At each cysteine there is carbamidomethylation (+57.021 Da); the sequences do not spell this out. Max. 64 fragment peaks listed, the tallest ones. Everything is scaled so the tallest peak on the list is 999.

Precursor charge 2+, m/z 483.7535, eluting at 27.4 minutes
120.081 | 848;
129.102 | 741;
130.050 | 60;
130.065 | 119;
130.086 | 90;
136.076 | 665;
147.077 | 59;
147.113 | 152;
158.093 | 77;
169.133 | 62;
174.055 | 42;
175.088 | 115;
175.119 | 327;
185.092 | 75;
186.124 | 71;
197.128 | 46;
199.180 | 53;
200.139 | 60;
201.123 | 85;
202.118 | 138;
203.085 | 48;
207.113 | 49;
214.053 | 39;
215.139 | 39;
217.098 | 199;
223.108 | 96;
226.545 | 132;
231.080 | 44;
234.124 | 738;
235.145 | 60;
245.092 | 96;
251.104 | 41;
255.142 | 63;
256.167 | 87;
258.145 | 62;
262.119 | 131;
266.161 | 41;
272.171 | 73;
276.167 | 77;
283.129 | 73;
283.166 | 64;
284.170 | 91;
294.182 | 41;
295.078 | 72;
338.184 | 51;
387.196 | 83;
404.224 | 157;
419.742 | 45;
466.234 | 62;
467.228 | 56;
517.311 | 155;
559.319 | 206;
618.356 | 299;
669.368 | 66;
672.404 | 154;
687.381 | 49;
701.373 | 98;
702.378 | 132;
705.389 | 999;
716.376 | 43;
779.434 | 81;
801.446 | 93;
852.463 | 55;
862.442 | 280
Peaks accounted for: y1 +R = 175.119, y2 +T = 276.167, y3 +Q = 404.224, y4 +I = 517.311, y5 +T = 618.356, y6 +S = 705.389, y7 +F = 852.463, b2 +NF = 262.119, y1-NH3 = 158.093, y3-NH3 = 387.196, y6-H2O = 687.381, b2-NH3 = 245.092, a2 = 234.124, int TI-H2O = 197.128, int TI = 215.139, imm(F) = 120.081
Best match: NFSTIQTR - firm
PTMs: none
Formula: C41H67N13O14
Monoisotopic mass: 965.4930 Da
Mass error: -0.6 ppm
Bonds covered: 7 of 7
Protein: Small ribosomal subunit protein uS2 (rpsB, H9UEI6)
Organism: Fervidobacterium pennivorans
Measured neutral mass: 965.492 Da
Peptide ends: one end was not made by the enzyme

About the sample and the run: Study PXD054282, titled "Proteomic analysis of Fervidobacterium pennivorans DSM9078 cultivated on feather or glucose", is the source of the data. The specimen is from Fervidobacterium pennivorans DSM 9078. Recorded for this sample: strain: DSM 9078; genome: CP003260. Digestion was done with trypsin. The mass spectrometer was Orbitrap Exploris 480.